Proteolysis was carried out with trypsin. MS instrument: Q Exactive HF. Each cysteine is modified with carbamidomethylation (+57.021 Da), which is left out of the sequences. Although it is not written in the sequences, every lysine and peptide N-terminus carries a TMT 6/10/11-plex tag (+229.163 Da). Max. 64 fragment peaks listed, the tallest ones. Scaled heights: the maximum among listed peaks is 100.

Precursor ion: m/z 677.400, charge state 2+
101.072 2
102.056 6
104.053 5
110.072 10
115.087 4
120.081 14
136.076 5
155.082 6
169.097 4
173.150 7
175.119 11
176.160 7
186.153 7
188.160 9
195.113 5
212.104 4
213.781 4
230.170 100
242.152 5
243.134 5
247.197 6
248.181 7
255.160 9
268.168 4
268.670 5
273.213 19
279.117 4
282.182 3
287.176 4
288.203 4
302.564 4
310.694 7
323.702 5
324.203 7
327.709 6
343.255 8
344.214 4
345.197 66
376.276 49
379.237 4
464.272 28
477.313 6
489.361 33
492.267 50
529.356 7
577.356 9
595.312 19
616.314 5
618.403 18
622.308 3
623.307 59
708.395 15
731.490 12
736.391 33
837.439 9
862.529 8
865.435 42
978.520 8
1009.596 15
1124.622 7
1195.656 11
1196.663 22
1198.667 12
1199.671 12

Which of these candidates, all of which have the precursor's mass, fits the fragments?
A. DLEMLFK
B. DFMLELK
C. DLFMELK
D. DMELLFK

Option B. b and y ions matched: 4 for A, 12 for B, 8 for C and 4 for D.

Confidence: very high, 99%
Ions assigned:
mz,ion
102.06,imm. E
104.05,imm. M
120.08,imm. F
230.17,whole tag
243.13,int(LE)
279.12,int(FM)
345.20,b1
376.28,y1
464.27,a2
489.36,y2
492.27,b2
595.31,a3
618.40,y3
623.31,b3
708.40,a4
731.49,y4
736.39,b4
837.44,a5
862.53,y5
865.44,b5
978.52,b6
1009.60,y6